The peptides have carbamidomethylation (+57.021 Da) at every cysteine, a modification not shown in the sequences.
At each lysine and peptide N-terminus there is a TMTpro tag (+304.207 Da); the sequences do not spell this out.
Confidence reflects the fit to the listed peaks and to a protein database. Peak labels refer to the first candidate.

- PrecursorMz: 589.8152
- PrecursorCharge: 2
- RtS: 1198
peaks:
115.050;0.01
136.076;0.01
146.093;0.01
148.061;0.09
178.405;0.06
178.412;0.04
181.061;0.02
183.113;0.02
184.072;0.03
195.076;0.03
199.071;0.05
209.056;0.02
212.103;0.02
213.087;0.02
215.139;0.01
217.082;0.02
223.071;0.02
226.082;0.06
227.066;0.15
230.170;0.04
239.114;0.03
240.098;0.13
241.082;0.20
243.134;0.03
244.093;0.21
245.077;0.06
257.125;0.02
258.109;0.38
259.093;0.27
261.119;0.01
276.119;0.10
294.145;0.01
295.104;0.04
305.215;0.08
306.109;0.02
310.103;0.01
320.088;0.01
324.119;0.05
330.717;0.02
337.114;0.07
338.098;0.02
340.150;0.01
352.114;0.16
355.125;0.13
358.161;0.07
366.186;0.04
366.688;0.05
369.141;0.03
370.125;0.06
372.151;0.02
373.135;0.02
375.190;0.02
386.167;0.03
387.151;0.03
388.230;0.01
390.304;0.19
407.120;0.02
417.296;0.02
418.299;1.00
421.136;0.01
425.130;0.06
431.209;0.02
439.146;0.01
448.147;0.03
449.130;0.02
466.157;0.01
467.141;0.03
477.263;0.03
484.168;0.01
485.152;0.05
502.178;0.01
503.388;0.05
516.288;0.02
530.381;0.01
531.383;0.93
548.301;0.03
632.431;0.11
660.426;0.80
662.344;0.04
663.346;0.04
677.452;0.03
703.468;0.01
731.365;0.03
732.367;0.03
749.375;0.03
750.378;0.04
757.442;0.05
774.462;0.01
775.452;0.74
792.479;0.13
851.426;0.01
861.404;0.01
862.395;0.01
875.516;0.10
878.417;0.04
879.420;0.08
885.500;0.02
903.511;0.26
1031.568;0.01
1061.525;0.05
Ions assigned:
y1 +E: 148.061
y2 +Q: 276.119
b1 +I: 418.299
b2 +I: 531.383
b3 +E: 660.426
b4 +D: 775.452
b5 +Q: 903.511
b6 +Q: 1031.568
y2-H2O: 258.109
y2-NH3: 259.093
y3-H2O: 386.167
y3-NH3: 387.151
y4-NH3: 502.178
b4-H2O: 757.442
b5-H2O: 885.500
a1: 390.304
a2: 503.388
a3: 632.431
a5: 875.516
int. IE-CO: 215.139
int. ED-CO: 217.082
int. ED-H2O: 227.066
int. IE: 243.134
int. DQ: 244.093
int. ED: 245.077
int. QQ: 257.125
int. IED-H2O: 340.150
int. EDQ-H2O: 355.125
int. IED: 358.161
int. DQQ: 372.151
int. EDQ: 373.135
cleaved tag: 305.215
Candidate sequences:
1. IIEDQQE, probability 0.98
Mods: only the fixed ones; Molecular formula: C44[13C]7H84N10[15N]2O19; Theoretical neutral mass: 1177.6151 Da; Matched intensity: 71%; Backbone bonds with an ion: 6 of 6; Neutral mass: 1177.616 Da; Specificity: one end was not made by the enzyme; Order taken from the database: none

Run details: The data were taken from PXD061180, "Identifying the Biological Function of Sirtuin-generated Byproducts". organism=Homo sapiens. Conditions of this sample: strain: HCT116; material: cell lysate; extract: soluble fraction after 48-58 °C heat gradient; multiplexed treatments: water control, O-acetyl-ADP-ribose, ADP-ribose, nicotinamide, NAD, AMP (1 mM each). Enzyme: trypsin. Note that the data were acquired on Orbitrap Fusion Lumos with HCD fragmentation.